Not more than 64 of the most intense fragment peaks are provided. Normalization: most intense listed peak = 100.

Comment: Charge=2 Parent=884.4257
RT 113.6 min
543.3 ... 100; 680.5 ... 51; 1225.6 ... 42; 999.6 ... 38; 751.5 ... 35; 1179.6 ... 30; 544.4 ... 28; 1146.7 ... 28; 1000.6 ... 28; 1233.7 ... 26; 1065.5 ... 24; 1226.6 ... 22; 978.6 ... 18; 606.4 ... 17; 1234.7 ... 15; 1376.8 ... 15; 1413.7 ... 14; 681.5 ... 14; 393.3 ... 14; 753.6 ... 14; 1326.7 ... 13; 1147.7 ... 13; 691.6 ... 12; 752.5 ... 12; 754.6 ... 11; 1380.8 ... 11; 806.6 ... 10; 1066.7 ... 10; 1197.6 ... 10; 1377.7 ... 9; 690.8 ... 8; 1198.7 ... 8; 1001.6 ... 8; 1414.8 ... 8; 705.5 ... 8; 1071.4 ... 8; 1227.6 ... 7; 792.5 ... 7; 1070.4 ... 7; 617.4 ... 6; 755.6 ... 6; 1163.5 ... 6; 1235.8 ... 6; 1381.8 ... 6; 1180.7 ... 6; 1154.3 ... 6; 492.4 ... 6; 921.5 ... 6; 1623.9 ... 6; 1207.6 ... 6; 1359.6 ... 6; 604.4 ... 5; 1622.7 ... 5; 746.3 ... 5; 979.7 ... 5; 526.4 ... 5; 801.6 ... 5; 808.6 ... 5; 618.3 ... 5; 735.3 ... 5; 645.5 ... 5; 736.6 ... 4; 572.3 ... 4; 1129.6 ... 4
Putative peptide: DSGQFSFFTAHPGITR [99%]
PTMs: none; Formula: C80H114N22O24; Theoretical neutral mass: 1766.8376 Da; Precursor error: -0.4 ppm; Matched intensity: 58%; Cleavages seen: 7 of 15; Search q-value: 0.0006; Protein: Capsular biosynthesis protein (AZI86_10960, A0A150WLF5); Organism: Bdellovibrio bacteriovorus; Precursor neutral mass: 1766.837 Da; Order not fixed by the main ion series: D1-Q4, F8-T9, P12-R16
What each peak is:
526.4	y(5)-NH3
543.3	y(5)
544.4	y(5) iso1
604.4	b(6)-H2O
617.4	y(11)²⁺
680.5	y(6)
681.5	y(6) iso1
751.5	y(7)
752.5	y(7) iso1
999.6	y(9)
1000.6	y(9) iso1
1070.4	b(10)-H2O
1071.4	b(10)-NH3
1129.6	y(10)-NH3
1146.7	y(10)
1147.7	y(10) iso1
1197.6	a(11)
1207.6	b(11)-H2O
1225.6	b(11)
1226.6	b(11) iso1
1233.7	y(11)
1234.7	y(11) iso1
1380.8	y(12)
1381.8	y(12) iso1

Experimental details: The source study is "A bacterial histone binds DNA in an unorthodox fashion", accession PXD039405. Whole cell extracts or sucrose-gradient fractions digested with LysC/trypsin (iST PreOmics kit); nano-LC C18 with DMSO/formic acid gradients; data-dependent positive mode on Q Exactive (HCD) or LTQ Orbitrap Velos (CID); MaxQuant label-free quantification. Recorded for this sample: organism: Bdellovibrio bacteriovorus; material: cells; extract: sucrose gradient top fraction (soluble cytosolic proteins); method: LTQ Orbitrap Velos, CID, 120 min stepped gradient. Protein cleavage by trypsin. Fragmented using CID. Fragments were measured at unit resolution, so match them within 0.5 m/z.